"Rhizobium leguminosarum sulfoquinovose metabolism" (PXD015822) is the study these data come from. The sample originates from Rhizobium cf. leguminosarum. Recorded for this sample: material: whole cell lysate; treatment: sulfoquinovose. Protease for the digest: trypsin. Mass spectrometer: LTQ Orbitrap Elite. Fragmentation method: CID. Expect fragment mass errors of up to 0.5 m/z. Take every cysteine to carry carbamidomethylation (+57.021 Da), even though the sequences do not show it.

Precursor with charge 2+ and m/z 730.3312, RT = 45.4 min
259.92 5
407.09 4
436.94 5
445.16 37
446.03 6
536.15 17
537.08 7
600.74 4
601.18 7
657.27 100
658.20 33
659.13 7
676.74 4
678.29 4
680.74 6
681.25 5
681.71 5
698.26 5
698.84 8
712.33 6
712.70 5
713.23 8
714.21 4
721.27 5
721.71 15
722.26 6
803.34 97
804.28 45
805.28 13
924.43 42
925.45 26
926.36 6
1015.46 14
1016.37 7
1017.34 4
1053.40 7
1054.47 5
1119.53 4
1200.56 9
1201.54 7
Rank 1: VCM[Oxidation]EPGIPDPNSK
Confidence in the match: confident, 99%
Modifications: oxidation on M3; Theoretical neutral mass: 1458.6483 Da; Observed mass: 1458.648 Da
Fragment annotation:
259.92: b2
407.09: b3
445.16: y4
446.03: y4 M+1
536.15: b4
537.08: b4 M+1
600.74: y11^2
657.27: y6
658.20: y6 M+1
680.74: y12^2
721.27: parent-H2O^2
803.34: b7
804.28: b7 M+1
924.43: y9
925.45: y9 M+1
1015.46: b9
1016.37: b9 M+1
1053.40: y10
1054.47: y10 M+1
1200.56: y11
1201.54: y11 M+1